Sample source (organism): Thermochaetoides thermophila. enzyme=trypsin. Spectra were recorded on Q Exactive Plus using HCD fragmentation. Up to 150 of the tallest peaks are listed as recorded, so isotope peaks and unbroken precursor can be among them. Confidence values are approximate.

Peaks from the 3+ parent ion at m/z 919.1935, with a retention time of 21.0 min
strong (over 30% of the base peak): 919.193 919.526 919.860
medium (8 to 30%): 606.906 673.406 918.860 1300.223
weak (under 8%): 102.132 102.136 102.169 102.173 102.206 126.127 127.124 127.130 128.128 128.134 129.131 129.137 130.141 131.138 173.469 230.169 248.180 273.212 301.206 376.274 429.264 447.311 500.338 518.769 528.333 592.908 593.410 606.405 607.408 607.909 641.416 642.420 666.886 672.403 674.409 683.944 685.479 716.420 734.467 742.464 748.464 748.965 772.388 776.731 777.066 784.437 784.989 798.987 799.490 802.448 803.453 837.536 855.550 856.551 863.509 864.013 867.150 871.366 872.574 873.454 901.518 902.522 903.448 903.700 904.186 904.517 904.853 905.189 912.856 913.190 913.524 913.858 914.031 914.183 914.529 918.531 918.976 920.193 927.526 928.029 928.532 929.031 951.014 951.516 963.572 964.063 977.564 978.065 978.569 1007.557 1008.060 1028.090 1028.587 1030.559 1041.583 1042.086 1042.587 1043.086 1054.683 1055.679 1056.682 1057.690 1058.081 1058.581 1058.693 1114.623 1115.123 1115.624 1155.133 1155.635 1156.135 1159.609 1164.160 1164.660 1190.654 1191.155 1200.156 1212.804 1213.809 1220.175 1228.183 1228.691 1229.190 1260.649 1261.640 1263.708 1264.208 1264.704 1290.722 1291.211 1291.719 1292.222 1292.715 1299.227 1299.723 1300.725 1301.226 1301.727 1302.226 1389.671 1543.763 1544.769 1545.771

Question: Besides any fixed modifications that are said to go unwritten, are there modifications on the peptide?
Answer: Yes, report a TMT 6/10/11-plex tag on the N-terminus, a TMT 6/10/11-plex tag on K7 and a TMT 6/10/11-plex tag on K19.

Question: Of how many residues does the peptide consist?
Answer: 19 residues long.

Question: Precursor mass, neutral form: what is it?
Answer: 2754.559 Da, where the mass equals 3 times (m/z − 1.00728).

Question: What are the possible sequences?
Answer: [+229.1629]-AQVLTLK[+229.1629]PGETEEVEPEAK[+229.1629] 0.99

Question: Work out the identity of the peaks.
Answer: 126.127 reporter | 127.124 reporter | 127.130 reporter | 128.128 reporter | 128.134 reporter | 129.131 reporter | 129.137 reporter | 130.141 reporter | 131.138 reporter | 230.169 cleaved tag | 273.212 a1 | 301.206 b1 | 376.274 y1 | 429.264 b2 | 447.311 y2 | 500.338 a3 | 528.333 b3 | 606.906 b7²⁺ | 607.408 b7²⁺ 13C | 607.909 b7²⁺ 13C2 | 641.416 b4 | 642.420 b4 13C | 673.406 y4 | 674.409 y4 13C | 683.944 b9²⁺ | 685.479 int LTLK[+229.1629] | 742.464 b5 | 748.464 b10²⁺ | 748.965 b10²⁺ 13C | 772.388 y12²⁺ | 784.437 y5-H2O | 798.987 b11²⁺ | 799.490 b11²⁺ 13C | 802.448 y5 | 803.453 y5 13C | 837.536 b6-H2O | 855.550 b6 | 856.551 b6 13C | 863.509 b12²⁺ | 864.013 b12²⁺ 13C | 901.518 y6 | 902.522 y6 13C | 913.190 p-H2O³⁺ | 913.524 p-H2O³⁺ 13C | 913.858 p-H2O³⁺ 13C2 | 919.193 p³⁺ | 919.526 p³⁺ 13C | 919.860 p³⁺ 13C2 | 920.193 p³⁺ 13C3 | 928.029 b13²⁺ | 928.532 b13²⁺ 13C | 929.031 b13²⁺ 13C2 | 951.014 y13²⁺ | 951.516 y13²⁺ 13C | 977.564 b14²⁺ | 978.065 b14²⁺ 13C | 978.569 b14²⁺ 13C2 | 1007.557 y14²⁺ | 1008.060 y14²⁺ 13C | 1030.559 y7 | 1042.086 b15²⁺ | 1042.587 b15²⁺ 13C | 1043.086 b15²⁺ 13C2 | 1058.081 y15²⁺ | 1058.581 y15²⁺ 13C | 1114.623 y16²⁺ | 1115.123 y16²⁺ 13C | 1115.624 y16²⁺ 13C2 | 1155.133 b17²⁺ | 1155.635 b17²⁺ 13C | 1156.135 b17²⁺ 13C2 | 1159.609 y8 | 1164.160 y17²⁺ | 1164.660 y17²⁺ 13C | 1190.654 b18²⁺ | 1191.155 b18²⁺ 13C | 1212.804 b7 | 1213.809 b7 13C | 1228.183 y18²⁺ | 1228.691 y18²⁺ 13C | 1229.190 y18²⁺ 13C2 | 1260.649 y9 | 1543.763 y12 | 1544.769 y12 13C | 1545.771 y12 13C2

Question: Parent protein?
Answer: Uncharacterized protein (CTHT_0045800, G0S9G5, Chaetomium thermophilum), residues 247 to 265.

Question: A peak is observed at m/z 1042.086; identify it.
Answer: The signal at m/z 1042.086 is annotated b15²⁺: the first 15 residues (AQVLTLKPGETEEVE), charge 2+.

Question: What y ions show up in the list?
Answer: y1, y2, y4, y5, y6, y7, y8, y9, y12, y13, y14, y15, y16, y17 and y18.

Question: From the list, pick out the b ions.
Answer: b1, b2, b3, b4, b5, b6, b7, b9, b10, b11, b12, b13, b14, b15, b17 and b18.